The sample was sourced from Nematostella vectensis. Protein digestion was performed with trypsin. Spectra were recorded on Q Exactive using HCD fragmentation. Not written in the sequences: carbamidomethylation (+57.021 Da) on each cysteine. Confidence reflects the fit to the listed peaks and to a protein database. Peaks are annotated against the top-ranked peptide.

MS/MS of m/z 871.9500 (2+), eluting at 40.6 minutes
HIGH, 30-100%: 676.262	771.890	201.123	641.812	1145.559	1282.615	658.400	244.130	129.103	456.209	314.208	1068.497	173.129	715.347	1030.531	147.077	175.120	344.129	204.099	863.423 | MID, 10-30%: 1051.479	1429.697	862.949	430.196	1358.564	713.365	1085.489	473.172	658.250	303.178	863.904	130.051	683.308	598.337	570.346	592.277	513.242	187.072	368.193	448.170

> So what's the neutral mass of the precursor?
From (m/z − 1.00728) × 2 we get 1741.885 Da.

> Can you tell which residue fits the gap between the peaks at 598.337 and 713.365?
Measured gap 115.028 versus residue mass 115.027: a match to aspartate (D).

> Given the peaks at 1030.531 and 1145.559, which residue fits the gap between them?
It works out to 115.028, which fits aspartate (D) (residue mass 115.027).

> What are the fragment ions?
175.120,y1
303.178,y2
658.400,y5
1030.531,y8
1145.559,y9
1282.615,y10
641.812,y10^2
1429.697,y11
715.347,y11^2
771.890,y12^2
201.123,b2
314.208,b3
598.337,b5
713.365,b6
1085.489,b9
173.129,a2
570.346,a5
862.949,precursor-H2O^2
244.130,int. DK

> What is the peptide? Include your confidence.
1) TVLFHDQEDKQVQR: confident, 99%

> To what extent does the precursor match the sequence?
m/z (calc) = 871.9446; error = +6.1 ppm.

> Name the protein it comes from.
Uncharacterized protein (NEMVEDRAFT_v1g238064, A7RGF1), residues 382 to 395.

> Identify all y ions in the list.
y1, y2, y5, y8, y9, y10, y11 and y12.

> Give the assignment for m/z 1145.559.
m/z 1145.559: y9, the last 9 residues (DQEDKQVQR), charge 1+.